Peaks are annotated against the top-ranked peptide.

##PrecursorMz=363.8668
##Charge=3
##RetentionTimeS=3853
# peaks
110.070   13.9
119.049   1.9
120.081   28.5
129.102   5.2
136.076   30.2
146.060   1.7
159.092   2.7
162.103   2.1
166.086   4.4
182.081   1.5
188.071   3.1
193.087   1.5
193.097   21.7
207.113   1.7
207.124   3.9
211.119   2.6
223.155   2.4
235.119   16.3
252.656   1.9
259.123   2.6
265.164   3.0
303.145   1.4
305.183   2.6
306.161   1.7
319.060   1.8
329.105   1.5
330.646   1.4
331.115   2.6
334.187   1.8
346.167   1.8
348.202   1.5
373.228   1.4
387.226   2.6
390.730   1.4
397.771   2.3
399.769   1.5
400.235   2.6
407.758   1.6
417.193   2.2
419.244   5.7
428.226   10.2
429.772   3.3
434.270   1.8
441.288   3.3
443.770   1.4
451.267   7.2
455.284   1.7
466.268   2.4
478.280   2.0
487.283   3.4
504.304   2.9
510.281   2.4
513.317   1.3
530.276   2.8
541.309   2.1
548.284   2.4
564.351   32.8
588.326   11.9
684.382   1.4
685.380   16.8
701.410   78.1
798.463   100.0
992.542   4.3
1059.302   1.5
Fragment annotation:
y3 451.267
y4 564.351
y5 701.410
y6 798.463
y5-NH3 684.382
int PH-CO 207.124
int PH 235.119
int PHI 348.202
int PHIR 504.304
immonium H 110.070
immonium Y 136.076
Proposed peptides:
* AGYPHIRYI	98%
Modified residues: none
Chemical formula: C52H76N14O12
Calculated monoisotopic mass: 1088.5767 Da
Species: Homo sapiens
Order taken from the database: A1-Y3, R7-I9

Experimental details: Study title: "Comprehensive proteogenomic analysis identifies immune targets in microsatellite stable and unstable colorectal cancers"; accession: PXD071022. The sample derives from Homo sapiens. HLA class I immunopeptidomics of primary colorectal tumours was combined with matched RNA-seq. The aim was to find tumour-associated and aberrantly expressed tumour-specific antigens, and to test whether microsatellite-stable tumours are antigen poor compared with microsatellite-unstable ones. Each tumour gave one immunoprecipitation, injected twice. Sample conditions: material: primary tumor tissue (colon); clinical group: colorectal adenocarcinoma; extract: HLA class I peptides (W6/32 immunoprecipitation). Digestion enzyme: none used. Spectra were acquired on Orbitrap Ascend.